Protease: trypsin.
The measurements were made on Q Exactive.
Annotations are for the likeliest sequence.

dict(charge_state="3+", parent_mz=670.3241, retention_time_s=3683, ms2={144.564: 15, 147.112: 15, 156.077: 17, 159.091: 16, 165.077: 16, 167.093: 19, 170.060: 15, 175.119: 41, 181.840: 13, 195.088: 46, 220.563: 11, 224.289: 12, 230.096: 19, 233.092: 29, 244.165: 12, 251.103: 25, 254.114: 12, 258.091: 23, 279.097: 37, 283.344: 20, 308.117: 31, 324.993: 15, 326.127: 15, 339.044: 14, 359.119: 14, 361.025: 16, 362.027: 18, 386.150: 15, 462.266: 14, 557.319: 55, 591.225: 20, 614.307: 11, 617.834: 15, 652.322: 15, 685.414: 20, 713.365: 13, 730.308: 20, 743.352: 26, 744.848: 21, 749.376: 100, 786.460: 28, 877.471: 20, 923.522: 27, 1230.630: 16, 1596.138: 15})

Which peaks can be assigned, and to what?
{"y1": 175.119, "y4": 557.319, "y5": 685.414, "y6": 786.460, "y7": 923.522, "y7²⁺": 462.266, "b2": 195.088, "b3": 326.127, "b3-H2O": 308.117, "a2": 167.093, "int M[Oxidation]HT": 386.150, "immonium W": 159.091}

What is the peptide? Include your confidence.
HGMWGAGLEM[Oxidation]HTKPWVR (confident)

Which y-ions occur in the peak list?
y1, y4, y5, y6 and y7.

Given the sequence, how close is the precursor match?
The computed m/z is 670.3259; the error is therefore -2.7 ppm.